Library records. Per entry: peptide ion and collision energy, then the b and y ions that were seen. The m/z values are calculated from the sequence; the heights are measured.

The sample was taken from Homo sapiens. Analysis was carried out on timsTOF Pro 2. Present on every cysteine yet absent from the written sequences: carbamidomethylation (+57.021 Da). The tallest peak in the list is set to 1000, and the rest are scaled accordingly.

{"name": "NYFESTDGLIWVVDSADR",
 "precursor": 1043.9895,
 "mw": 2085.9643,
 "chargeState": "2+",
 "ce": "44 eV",
 "mzs": [278.114, 361.183, 425.182, 448.215, 554.225, 563.242, 662.310, 761.379, 947.458, 1060.542, 1173.626, 1345.675, 1533.754, 1662.797],
 "intensities": [444, 317, 190, 333, 857, 667, 587, 1000, 365, 413, 349, 175, 159, 476],
 "annotation": ["b2", "y3", "b3", "y4", "b4", "y5", "y6", "y7", "y8", "y9", "y10", "y12", "y14", "y15"]}

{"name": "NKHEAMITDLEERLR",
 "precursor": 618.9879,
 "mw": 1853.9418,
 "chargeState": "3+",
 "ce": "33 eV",
 "mzs": [288.203, 356.166, 408.240, 463.232, 465.754, 509.247, 573.347, 580.284, 638.340, 673.858, 711.324, 738.380, 806.909, 815.473, 930.500],
 "intensities": [317, 252, 1000, 79, 317, 194, 475, 338, 806, 194, 360, 540, 194, 72, 187],
 "annotation": ["y2", "b6^2+", "y6^2+", "b8^2+", "y7^2+", "b4", "y4", "b5", "y10^2+", "y11^2+", "b6", "y12^2+", "y13^2+", "y6", "y7"]}

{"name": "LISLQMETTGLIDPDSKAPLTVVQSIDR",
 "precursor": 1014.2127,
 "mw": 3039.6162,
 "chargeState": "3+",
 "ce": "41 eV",
 "mzs": [227.175, 314.207, 427.292, 490.262, 555.350, 564.325, 599.843, 618.321, 663.891, 686.391, 707.407, 717.389, 813.446, 815.433, 816.457, 870.960, 916.481, 917.505, 927.502, 957.498, 1012.555, 1063.079, 1074.550, 1113.602, 1127.642, 1178.124, 1187.634, 1198.679, 1212.159, 1243.644, 1300.718, 1307.673, 1319.704, 1326.774, 1364.215, 1376.246, 1407.731],
 "intensities": [986, 1000, 314, 557, 157, 543, 143, 414, 657, 186, 943, 300, 371, 571, 686, 757, 586, 343, 371, 229, 157, 157, 343, 671, 657, 743, 371, 686, 143, 800, 143, 729, 600, 329, 186, 143, 671],
 "annotation": ["b2", "b3", "b4", "y4", "b5", "y10^2+", "y11^2+", "y5", "y12^2+", "b6", "y13^2+", "y6", "y15^2+", "b7", "y7", "y16^2+", "b8", "y8", "y17^2+", "b18^2+", "y19^2+", "y20^2+", "b10", "y21^2+", "y10", "y22^2+", "b11", "y11", "b23^2+", "y23^2+", "b12", "y24^2+", "b25^2+", "y12", "y25^2+", "b26^2+", "y26^2+"]}

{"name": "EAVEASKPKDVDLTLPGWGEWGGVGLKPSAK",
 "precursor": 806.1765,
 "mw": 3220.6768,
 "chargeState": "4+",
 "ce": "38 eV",
 "mzs": [201.087, 300.155, 402.235, 429.198, 457.277, 500.235, 530.330, 550.317, 587.267, 614.838, 635.320, 643.349, 691.862, 700.435, 715.362, 736.388, 742.386, 798.928, 799.504, 812.415, 813.425, 856.525, 869.967, 875.965, 913.547, 977.033, 997.515, 1062.036, 1084.081, 1099.626, 1141.594, 1183.587, 1205.642, 1212.098, 1269.632, 1382.716, 1596.848],
 "intensities": [685, 329, 644, 397, 301, 548, 699, 849, 370, 767, 301, 1000, 329, 507, 548, 178, 589, 534, 384, 356, 329, 479, 151, 274, 192, 712, 507, 644, 685, 301, 137, 329, 151, 671, 137, 329, 151],
 "annotation": ["b2", "b3", "y4", "b4", "y10^2+", "b5", "y5", "y11^2+", "b6", "y12^2+", "b12^2+", "y13^2+", "b13^2+", "y7", "b7", "y14^2+", "b14^2+", "b15^2+", "y8", "b8", "y16^2+", "y9", "y17^2+", "b17^2+", "y10", "y19^2+", "b19^2+", "b20^2+", "y21^2+", "y11", "y22^2+", "b22^2+", "y23^2+", "b23^2+", "b12", "b13", "b15"]}

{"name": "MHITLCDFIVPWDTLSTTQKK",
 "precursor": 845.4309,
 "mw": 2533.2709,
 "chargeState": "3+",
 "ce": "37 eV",
 "mzs": [269.107, 382.191, 436.194, 504.314, 509.728, 566.270, 596.323, 604.320, 605.362, 615.804, 652.846, 664.331, 692.394, 702.380, 756.353, 805.478, 865.407, 871.380, 906.525, 969.985, 1018.448, 1021.552, 1131.533, 1133.593, 1207.632, 1230.601, 1304.684, 1403.753, 1516.837, 1663.905],
 "intensities": [398, 319, 482, 157, 445, 403, 115, 251, 278, 52, 1000, 52, 377, 241, 63, 52, 141, 183, 110, 152, 272, 120, 497, 209, 63, 173, 623, 131, 204, 141],
 "annotation": ["b2", "b3", "b7^2+", "y4", "b8^2+", "b9^2+", "b5", "y10^2+", "y5", "b10^2+", "y11^2+", "b11^2+", "y6", "y12^2+", "b6", "y7", "b14^2+", "b7", "y8", "y16^2+", "b8", "y9", "b9", "y19^2+", "y10", "b10", "y11", "y12", "y13", "y14"]}

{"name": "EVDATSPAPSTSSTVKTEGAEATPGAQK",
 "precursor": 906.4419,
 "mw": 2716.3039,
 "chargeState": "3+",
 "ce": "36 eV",
 "mzs": [344.145, 415.182, 500.283, 516.230, 601.330, 603.262, 973.987, 1009.505, 1058.032, 1058.511, 1101.548, 1152.072, 1245.104],
 "intensities": [698, 635, 762, 381, 397, 1000, 159, 349, 175, 571, 428, 492, 587],
 "annotation": ["b3", "b4", "y5", "b5", "y6", "b6", "y20^2+", "y21^2+", "y22^2+", "y11", "y23^2+", "y24^2+", "y26^2+"]}

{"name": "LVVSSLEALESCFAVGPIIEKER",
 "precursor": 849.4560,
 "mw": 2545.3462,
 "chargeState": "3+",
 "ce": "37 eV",
 "mzs": [399.260, 817.914, 874.456, 884.520, 909.975, 941.541, 974.496, 1040.610, 1074.554, 1111.647, 1118.070, 1167.604, 1258.715],
 "intensities": [811, 896, 241, 517, 362, 1000, 207, 379, 448, 379, 845, 466, 190],
 "annotation": ["b4", "y14^2+", "y15^2+", "y7", "y16^2+", "y8", "y17^2+", "y9", "y19^2+", "y10", "y20^2+", "y21^2+", "y11"]}

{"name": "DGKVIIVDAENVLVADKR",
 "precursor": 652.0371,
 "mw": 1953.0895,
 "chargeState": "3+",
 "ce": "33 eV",
 "mzs": [303.214, 456.263, 489.278, 513.303, 588.346, 626.387, 701.430, 725.456, 920.039, 1043.584],
 "intensities": [154, 1000, 154, 554, 446, 415, 385, 308, 785, 646],
 "annotation": ["y2", "b9^2+", "y4", "b5", "y5", "b6", "y6", "b7", "y17^2+", "y9"]}